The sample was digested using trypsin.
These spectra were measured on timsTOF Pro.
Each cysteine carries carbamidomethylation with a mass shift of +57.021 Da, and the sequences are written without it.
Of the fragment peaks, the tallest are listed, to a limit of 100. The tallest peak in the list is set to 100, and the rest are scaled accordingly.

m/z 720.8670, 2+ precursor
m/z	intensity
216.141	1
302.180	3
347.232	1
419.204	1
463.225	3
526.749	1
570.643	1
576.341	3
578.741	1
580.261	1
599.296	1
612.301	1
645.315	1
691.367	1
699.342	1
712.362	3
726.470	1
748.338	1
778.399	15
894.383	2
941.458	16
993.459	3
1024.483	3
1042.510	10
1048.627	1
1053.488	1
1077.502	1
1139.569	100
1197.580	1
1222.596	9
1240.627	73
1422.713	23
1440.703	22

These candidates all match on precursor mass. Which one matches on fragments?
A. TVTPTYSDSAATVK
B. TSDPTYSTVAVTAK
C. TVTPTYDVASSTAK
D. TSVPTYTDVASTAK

The answer is A.

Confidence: 99%
Matched peaks:
347.232,y3
463.225,TPTY internal
576.341,y6
612.301,y12-NH3²⁺
691.367,y7
712.362,prec-NH3²⁺
778.399,y8
941.458,y9
1042.510,y10
1139.569,y11
1222.596,y12-H2O
1240.627,y12